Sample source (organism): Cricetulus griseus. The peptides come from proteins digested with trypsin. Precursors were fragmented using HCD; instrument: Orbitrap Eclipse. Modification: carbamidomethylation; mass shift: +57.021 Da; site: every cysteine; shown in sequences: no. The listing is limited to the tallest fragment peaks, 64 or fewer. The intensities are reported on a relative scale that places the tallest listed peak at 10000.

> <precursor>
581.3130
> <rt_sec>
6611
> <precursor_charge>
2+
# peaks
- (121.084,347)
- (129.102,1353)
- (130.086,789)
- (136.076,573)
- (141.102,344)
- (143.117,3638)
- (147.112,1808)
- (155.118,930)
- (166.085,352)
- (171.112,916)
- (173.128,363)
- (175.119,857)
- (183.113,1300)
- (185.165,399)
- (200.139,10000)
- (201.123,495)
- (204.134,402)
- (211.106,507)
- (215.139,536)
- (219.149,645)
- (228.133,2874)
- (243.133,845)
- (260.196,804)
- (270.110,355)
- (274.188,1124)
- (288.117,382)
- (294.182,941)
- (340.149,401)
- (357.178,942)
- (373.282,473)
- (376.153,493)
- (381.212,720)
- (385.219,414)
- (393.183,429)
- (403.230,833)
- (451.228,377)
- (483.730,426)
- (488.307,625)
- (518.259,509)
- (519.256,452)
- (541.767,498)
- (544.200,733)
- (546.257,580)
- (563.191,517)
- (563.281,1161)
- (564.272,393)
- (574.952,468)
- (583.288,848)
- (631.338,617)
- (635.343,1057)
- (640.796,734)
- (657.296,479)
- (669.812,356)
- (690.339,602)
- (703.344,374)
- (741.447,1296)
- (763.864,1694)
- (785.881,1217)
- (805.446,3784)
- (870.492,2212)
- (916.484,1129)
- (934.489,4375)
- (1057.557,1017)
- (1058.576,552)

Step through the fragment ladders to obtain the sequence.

The neutral mass calculated from the precursor m/z 581.3130 and charge 2+ is 1160.611 Da.

Reading from the C-terminal end, the y series starts at water plus a proton (19.018):
y1 147.112: +128.094 = K
y2 260.196: +113.084 = L/I
y3 373.282: +113.086 = L/I
y4 488.307: +115.025 = D
y5 635.343: +147.036 = M(+15.99)
y7 805.446: +170.103 = a gap (could be A + V, or G + L/I, in either order)
y8 934.489: +129.043 = E
Subtract the last y ion from the whole peptide (MH+): 227.13 = a gap (could be A + R, or L/I + N, or Q + V, in either order)

The b-ion series, read from the N-terminus, with a start of 1.007 (one proton):
b2 228.133: +227.126 = a gap (could be A + R, or L/I + N, or Q + V, in either order)
b3 357.178: +129.045 = E

From these steps alone: [227.126]E[170.103]M[Oxidation]DLLK. L stands for leucine or isoleucine, which have the same mass.

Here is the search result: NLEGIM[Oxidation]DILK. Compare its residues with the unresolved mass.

Gap 227.126 -> NL (227.127)
Gap 170.103 -> GI (170.106)
Total: 1160.611 Da calculated, 1160.611 Da from the precursor.

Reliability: 99%
Peak assignments:
| m/z | ion |
|---|---|
| 129.102 | y1-H2O+ |
| 130.086 | y1-NH3+ |
| 143.117 | int. GI-CO |
| 147.112 | y1+ |
| 171.112 | int. GI |
| 200.139 | a2+ |
| 211.106 | b2-NH3+ |
| 215.139 | int. LE-CO |
| 228.133 | b2+ |
| 243.133 | int. LE |
| 260.196 | y2+ |
| 340.149 | b3-NH3+ |
| 357.178 | b3+ |
| 373.282 | y3+ |
| 376.153 | int. IM[Oxidation]D |
| 403.230 | y7++ |
| 488.307 | y4+ |
| 635.343 | y5+ |
| 657.296 | b6-NH3+ |
| 741.447 | y7-CH4SO+ |
| 805.446 | y7+ |
| 870.492 | y8-CH4SO+ |
| 916.484 | y8-H2O+ |
| 934.489 | y8+ |